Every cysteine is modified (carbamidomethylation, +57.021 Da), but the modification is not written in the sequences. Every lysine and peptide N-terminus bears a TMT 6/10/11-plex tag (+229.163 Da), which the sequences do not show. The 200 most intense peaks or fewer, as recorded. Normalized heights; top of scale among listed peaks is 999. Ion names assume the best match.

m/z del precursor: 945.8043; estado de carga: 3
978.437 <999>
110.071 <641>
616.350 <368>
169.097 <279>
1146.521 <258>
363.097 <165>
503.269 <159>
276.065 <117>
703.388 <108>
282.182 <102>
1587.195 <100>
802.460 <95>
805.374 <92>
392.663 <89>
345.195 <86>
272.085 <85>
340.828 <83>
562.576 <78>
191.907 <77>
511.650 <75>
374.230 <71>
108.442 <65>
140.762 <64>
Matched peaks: b1 +D (345.195), b3 +TG (503.269), b4 +I (616.350), b5 +S (703.388), b7 +CD (978.437), b9 +PA (1146.521), int PA (169.097), int CD (276.065), int PAL (282.182), int SCD (363.097), imm. H (110.071)
Rank 1: DTGISCDPALLPEPNHVMLNHLY (strong)
PTMs: only the fixed ones
Elemental formula: C122[13C]4H196N31[15N]O38S2
Theoretical neutral mass: 2834.3934 Da
Matched intensity: 77%
Bond coverage: 6 of 22
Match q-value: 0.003
Protein's organism: Homo sapiens
Residues whose order the peaks leave open: T2-G3, C6-D7, P8-A9, L10-Y23

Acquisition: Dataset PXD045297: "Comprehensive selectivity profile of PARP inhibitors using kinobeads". Taxonomy: Homo sapiens. Recorded for this sample: material: lysate mix of HEK293, K-562, HepG2 cells and placenta; method: kinobeads pull-down, TMT labelled. Digested with trypsin.